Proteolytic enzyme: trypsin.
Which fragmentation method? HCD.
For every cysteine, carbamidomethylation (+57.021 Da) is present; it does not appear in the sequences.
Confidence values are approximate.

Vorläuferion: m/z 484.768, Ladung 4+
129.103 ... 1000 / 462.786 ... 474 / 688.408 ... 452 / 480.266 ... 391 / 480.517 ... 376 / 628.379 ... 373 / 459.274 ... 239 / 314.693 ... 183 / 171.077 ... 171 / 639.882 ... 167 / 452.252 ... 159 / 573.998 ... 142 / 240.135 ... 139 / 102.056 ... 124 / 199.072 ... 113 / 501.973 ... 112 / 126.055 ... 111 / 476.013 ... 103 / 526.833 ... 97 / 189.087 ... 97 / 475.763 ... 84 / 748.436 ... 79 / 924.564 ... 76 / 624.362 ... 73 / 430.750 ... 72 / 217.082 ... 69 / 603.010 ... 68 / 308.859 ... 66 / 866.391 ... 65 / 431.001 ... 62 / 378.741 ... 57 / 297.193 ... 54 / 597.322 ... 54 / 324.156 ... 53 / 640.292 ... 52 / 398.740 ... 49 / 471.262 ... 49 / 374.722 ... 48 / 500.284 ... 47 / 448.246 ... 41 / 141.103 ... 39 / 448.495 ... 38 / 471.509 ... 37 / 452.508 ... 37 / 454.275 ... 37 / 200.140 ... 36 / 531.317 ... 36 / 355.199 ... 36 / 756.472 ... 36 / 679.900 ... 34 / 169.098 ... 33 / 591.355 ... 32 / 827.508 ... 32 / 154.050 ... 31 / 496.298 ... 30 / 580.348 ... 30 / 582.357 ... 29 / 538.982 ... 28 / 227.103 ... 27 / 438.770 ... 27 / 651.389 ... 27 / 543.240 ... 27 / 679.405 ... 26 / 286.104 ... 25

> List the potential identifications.
ESSEKPPEKPAKPERVK 0.99

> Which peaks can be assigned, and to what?
102.06 a1, 129.10 y1-H2O, 141.10 internal PA-CO, 169.10 internal PA, 189.09 a2, 199.07 b2-H2O, 200.14 internal AK, 217.08 b2, 227.10 internal PE, 286.10 b3-H2O, 297.19 internal KPA, 308.86 y8(3+), 314.69 y5(2+), 324.16 internal PPE, 355.20 internal EKP, 378.74 y6(2+), 430.75 y15(4+), 431.00 y15(4+) 13C, 452.25 internal EKPP, 452.51 y16(4+), 454.28 y8-NH3(2+), 459.27 y12(3+), 462.79 y8(2+), 480.27 precursor-H2O(4+), 480.52 precursor-NH3(4+), 501.97 y13(3+), 526.83 y9(2+), 543.24 b5-H2O, 574.00 y15(3+), 591.36 y10(2+), 597.32 b16(3+), 603.01 y16(3+), 628.38 y5, 639.88 y11(2+), 640.29 b6-H2O, 679.41 y12-H2O(2+), 679.90 y12-NH3(2+), 688.41 y12(2+), 756.47 y6, 827.51 y7, 866.39 b8-H2O, 924.56 y8